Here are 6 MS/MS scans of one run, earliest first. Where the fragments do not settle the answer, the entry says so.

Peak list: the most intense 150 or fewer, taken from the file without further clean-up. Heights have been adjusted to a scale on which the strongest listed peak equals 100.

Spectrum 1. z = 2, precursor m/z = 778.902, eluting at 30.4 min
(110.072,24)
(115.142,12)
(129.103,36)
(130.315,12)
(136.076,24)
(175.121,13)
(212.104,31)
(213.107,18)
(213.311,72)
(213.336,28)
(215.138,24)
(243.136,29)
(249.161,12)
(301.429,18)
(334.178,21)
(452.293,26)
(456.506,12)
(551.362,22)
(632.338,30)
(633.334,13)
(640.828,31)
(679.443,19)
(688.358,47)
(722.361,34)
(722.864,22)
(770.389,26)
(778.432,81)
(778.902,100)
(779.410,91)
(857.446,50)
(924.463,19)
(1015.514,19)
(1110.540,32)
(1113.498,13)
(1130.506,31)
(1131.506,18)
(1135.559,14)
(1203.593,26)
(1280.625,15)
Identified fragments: imm H = 110.072, imm Y = 136.076, y1 = 175.121, a2 = 249.161, b3 = 334.178, y11++ = 640.828, y5 = 688.358, y12++ = 722.361, y12++ isotope = 722.864, b7 = 770.389, p++ = 778.902, p++ isotope = 779.410, y7 = 924.463, y9 = 1110.540, y11 = 1280.625
Candidate sequences:
#1 IYGLGEHVHQTFR: 99%

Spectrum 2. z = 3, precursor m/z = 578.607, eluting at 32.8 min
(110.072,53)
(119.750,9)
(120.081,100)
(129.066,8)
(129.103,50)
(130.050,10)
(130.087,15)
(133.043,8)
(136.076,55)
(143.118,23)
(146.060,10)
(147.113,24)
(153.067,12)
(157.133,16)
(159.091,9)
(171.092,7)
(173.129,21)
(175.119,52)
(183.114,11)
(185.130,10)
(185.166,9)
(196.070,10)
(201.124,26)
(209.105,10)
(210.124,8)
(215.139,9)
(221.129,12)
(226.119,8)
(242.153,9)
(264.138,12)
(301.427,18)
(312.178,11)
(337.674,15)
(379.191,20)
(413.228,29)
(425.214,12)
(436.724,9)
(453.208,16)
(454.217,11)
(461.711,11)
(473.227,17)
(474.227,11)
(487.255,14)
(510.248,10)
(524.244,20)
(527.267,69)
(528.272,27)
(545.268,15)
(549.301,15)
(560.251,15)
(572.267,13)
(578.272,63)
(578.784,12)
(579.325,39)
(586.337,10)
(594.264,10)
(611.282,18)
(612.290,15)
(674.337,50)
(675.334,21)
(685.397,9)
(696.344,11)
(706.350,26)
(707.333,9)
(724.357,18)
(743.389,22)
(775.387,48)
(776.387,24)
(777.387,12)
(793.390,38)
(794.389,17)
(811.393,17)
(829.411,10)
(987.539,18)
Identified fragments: imm H = 110.072, imm F = 120.081, internal SL-CO = 173.129, y1 = 175.119, internal SL-H2O = 183.114, internal SL = 201.124, internal HA = 209.105, y4++ = 264.138, y2 = 312.178, y5++ = 337.674, y6-H2O++ = 379.191, y3 = 413.228, a4 = 425.214, b4 = 453.208, y7++ = 461.711, y12+++ = 473.227, y4-NH3 = 510.248, b5 = 524.244, y4 = 527.267, y4 isotope = 528.272, p-H2O+++ = 572.267, p+++ = 578.272, b6 = 611.282, b6 isotope = 612.290, y5 = 674.337, b7-H2O = 706.350, b7 = 724.357, y6 = 775.387, y6 isotope = 776.387, y6 2nd isotope = 777.387, b8-H2O = 793.390, b8-H2O isotope = 794.389, b8 = 811.393
Candidate sequences:
#1 DSLHASLSM[+15.9949]TFNTHR selected as M+1: 99%

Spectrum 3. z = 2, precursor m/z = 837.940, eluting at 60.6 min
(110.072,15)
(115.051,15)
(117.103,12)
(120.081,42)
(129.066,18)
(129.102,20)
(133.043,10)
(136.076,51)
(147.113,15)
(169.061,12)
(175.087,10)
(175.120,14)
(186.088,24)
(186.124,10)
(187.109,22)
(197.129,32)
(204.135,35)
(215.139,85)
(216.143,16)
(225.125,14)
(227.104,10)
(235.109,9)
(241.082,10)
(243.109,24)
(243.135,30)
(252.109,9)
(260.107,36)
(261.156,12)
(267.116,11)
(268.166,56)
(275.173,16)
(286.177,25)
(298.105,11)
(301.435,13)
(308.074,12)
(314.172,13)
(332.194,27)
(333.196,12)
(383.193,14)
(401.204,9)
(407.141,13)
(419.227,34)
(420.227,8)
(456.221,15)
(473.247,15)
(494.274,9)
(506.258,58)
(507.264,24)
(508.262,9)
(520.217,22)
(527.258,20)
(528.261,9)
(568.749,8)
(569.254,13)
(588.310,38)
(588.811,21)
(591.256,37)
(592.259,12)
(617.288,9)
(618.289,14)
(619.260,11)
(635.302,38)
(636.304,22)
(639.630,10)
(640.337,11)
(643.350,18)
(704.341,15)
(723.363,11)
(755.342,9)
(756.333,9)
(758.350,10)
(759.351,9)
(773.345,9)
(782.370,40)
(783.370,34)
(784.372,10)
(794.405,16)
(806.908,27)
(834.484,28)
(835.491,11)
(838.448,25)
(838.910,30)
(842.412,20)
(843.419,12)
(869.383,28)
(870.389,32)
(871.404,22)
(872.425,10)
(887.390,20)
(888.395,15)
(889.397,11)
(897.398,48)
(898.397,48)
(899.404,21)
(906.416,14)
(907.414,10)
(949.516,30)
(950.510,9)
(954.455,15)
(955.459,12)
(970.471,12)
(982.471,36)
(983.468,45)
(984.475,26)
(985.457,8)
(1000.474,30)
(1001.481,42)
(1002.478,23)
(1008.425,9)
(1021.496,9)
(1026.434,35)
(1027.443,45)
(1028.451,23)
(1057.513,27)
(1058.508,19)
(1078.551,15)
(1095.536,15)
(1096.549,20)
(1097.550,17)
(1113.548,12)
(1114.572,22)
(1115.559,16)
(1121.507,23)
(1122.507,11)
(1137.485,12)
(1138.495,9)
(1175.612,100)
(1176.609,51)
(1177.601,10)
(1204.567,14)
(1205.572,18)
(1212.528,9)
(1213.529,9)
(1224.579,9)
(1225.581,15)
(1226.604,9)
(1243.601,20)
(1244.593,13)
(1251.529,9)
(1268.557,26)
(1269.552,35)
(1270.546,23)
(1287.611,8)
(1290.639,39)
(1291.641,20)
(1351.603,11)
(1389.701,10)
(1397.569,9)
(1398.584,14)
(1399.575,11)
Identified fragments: imm F = 120.081, y1 = 175.120, b2 = 187.109, b3-H2O = 268.166, b3 = 286.177, y4 = 494.274, y10++ = 588.310, y10++ isotope = 588.811, y7 = 834.484, y7 isotope = 835.491, y8 = 949.516, y9 = 1078.551, y10 = 1175.612, y10 isotope = 1176.609, y11 = 1290.639, y11 isotope = 1291.641, y12 = 1389.701
Candidate sequences:
#1 VSVVDPEN[+0.9840]QVLFTAR: 98%

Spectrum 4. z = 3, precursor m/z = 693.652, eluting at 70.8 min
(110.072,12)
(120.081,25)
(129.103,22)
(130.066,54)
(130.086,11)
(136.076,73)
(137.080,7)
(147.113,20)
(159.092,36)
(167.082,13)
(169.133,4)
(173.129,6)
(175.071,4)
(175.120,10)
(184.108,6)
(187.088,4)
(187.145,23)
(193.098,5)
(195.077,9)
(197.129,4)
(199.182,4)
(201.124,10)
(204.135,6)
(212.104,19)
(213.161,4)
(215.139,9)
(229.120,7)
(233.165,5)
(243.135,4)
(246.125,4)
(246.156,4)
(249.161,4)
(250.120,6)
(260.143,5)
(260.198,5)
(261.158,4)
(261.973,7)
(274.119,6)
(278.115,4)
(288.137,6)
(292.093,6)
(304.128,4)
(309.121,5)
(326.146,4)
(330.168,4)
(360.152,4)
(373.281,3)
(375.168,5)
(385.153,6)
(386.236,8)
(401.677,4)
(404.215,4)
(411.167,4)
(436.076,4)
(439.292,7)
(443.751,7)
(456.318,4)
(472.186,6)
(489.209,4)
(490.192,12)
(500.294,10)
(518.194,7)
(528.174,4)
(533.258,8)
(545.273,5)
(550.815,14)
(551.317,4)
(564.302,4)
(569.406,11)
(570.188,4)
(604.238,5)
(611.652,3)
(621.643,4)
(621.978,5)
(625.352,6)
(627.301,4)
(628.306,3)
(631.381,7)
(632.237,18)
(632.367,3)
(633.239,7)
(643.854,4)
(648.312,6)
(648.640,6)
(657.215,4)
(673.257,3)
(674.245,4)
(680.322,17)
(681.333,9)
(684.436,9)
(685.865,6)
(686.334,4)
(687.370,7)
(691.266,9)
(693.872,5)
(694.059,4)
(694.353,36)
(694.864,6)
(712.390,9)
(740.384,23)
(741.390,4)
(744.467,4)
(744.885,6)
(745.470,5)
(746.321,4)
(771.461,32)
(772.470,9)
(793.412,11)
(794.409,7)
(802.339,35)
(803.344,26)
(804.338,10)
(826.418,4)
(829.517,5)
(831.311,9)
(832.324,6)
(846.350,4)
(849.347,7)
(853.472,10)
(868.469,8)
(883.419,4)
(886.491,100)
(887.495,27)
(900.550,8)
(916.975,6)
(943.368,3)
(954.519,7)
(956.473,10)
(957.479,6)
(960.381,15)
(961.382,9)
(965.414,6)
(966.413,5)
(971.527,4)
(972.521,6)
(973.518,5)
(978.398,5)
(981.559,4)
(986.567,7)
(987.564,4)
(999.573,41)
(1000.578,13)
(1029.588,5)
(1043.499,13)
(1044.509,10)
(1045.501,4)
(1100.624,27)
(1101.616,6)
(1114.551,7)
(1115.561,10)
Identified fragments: imm F = 120.081, y1-H2O = 129.103, y2-NH3++ = 130.066, y1-NH3 = 130.086, imm Y = 136.076, imm Y isotope = 137.080, y1 = 147.113, a3 = 288.137, b4-H2O = 385.153, y3 = 404.215, b5 = 518.194, y4 = 533.258, a6 = 604.238, b6 = 632.237, b6 isotope = 633.239, y5 = 680.322, y6 = 793.412, y6 isotope = 794.409, b8 = 802.339, b8 isotope = 803.344, y7 = 956.473, y7 isotope = 957.479, b9 = 965.414, b9 isotope = 966.413, y8 = 1043.499, y8 isotope = 1044.509, y9 = 1114.551, y9 isotope = 1115.561
Candidate sequences:
#1 M[+15.9949]VS[-18.0106]SDNLGYASYIFEQEK: 35%
#2 M[+15.9949]VSS[-18.0106]DNLGYASYIFEQEK: 35%
#3 M[+15.9949]VSSD[-18.0106]NLGYASYIFEQEK: 20%
Localization is not certain.

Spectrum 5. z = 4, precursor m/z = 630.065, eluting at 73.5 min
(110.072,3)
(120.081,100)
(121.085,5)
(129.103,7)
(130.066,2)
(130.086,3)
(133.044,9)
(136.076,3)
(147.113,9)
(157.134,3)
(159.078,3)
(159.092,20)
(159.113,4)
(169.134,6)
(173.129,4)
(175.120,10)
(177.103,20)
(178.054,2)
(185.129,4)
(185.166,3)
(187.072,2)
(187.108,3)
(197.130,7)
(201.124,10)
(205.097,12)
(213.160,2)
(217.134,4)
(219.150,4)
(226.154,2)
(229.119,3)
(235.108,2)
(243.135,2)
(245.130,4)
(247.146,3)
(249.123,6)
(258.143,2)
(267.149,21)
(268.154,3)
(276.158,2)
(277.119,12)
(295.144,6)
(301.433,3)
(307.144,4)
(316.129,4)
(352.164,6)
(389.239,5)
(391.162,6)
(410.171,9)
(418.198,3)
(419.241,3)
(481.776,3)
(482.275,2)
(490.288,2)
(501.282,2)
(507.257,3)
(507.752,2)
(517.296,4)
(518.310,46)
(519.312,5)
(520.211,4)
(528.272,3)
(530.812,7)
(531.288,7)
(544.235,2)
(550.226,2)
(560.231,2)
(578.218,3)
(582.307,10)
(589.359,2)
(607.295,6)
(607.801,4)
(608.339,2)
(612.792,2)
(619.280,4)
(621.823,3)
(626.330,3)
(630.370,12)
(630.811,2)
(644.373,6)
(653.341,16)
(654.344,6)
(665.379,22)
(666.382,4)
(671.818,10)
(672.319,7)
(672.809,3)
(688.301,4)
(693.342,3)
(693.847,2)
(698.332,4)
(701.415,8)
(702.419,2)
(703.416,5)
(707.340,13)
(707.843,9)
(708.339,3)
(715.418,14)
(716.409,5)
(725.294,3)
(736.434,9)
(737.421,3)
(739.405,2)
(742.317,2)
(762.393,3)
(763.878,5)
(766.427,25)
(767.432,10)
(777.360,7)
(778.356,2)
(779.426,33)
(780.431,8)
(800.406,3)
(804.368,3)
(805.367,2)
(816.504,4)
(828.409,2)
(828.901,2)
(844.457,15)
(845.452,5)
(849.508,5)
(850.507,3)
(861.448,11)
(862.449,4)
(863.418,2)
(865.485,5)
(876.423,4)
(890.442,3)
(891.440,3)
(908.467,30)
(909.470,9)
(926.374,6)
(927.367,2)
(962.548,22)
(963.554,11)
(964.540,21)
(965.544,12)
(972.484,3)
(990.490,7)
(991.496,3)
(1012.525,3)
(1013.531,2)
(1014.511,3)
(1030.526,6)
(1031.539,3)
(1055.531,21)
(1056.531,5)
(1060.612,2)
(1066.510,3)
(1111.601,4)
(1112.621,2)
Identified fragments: y1-H2O = 129.103, y2-NH3++ = 130.066, y1-NH3 = 130.086, imm C(cam) = 133.044, y1 = 147.113, imm W = 159.092, b2 = 226.154, y2-H2O = 258.143, y2 = 276.158, y3 = 389.239, y4 = 517.296, b11++ = 607.295, b11++ isotope = 607.801, b12++ = 671.818, b12++ isotope = 672.319, b13-H2O++ = 698.332, y6 = 701.415, y6 isotope = 702.419, b13++ = 707.340, b13++ isotope = 707.843, b13++ 2nd isotope = 708.339, b14++ = 763.878, y7 = 861.448, y7 isotope = 862.449, y8-H2O = 972.484, y8 = 990.490, y8 isotope = 991.496
Candidate sequences:
#1 KPEKDEWGSGVEALEC[+57.0215]ALQLEK selected as M+1: 90%

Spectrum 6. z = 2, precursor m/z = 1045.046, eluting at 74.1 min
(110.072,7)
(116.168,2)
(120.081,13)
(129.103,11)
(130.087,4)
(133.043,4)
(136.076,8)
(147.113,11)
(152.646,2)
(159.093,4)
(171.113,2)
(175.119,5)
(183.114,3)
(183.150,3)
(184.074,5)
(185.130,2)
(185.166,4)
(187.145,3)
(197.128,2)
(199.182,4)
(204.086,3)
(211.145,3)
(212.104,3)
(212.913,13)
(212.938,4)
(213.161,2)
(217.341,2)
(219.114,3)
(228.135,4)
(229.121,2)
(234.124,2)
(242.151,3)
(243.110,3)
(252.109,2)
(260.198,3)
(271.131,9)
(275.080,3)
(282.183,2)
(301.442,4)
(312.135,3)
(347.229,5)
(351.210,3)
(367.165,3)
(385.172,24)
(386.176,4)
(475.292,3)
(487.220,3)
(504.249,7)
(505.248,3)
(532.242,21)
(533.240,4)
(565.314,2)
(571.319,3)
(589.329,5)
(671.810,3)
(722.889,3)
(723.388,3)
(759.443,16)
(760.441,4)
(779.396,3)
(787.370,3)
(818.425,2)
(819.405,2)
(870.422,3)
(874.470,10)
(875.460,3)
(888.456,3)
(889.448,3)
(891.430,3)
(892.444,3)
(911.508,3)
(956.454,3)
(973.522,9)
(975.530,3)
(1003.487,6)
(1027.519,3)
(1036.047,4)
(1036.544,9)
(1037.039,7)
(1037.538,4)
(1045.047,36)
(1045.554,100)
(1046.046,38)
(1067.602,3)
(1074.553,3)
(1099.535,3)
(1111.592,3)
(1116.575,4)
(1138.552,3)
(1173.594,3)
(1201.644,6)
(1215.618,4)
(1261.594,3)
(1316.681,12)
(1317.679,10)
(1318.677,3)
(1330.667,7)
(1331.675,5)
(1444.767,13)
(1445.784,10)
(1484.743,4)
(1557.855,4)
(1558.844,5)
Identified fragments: imm F = 120.081, y1-H2O = 129.103, y1-NH3 = 130.087, y1 = 147.113, internal GL = 171.113, internal LV-CO = 185.166, internal LV = 213.161, internal LN = 228.135, internal DL = 229.121, internal NQ = 243.110, y2 = 260.198, b2 = 271.131, y3 = 347.229, b3-H2O = 367.165, b3 = 385.172, b3 isotope = 386.176, y4 = 475.292, a4 = 504.249, a4 isotope = 505.248, b4 = 532.242, y5-H2O = 571.319, y5 = 589.329, y13++ = 722.889, y13++ isotope = 723.388, y7 = 759.443, y7 isotope = 760.441, b7-H2O = 870.422, y8 = 874.470, b7 = 888.456, y9 = 973.522, b8 = 1003.487, p-H2O++ = 1036.047, p-NH3++ = 1036.544, p-NH3++ isotope = 1037.039, p-NH3++ 2nd isotope = 1037.538, p++ = 1045.047, b9-NH3 = 1099.535, b9 = 1116.575, y11 = 1201.644, b10 = 1215.618, y12 = 1316.681, y12 isotope = 1317.679, y12 2nd isotope = 1318.677, b11 = 1330.667, b11 isotope = 1331.675, y13 = 1444.767, y14 = 1557.855
Candidate sequences:
#1 [+27.9949]-IENFIKDDLVDGLNQSIK: 85%

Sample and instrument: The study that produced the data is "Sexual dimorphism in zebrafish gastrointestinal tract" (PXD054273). Organism(s): Danio rerio. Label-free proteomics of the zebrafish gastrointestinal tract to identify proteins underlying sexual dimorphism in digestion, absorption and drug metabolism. Sample conditions: material: gastrointestinal tract. Enzymatic digestion was performed using trypsin. Instrument: Q Exactive HF; fragmentation: HCD.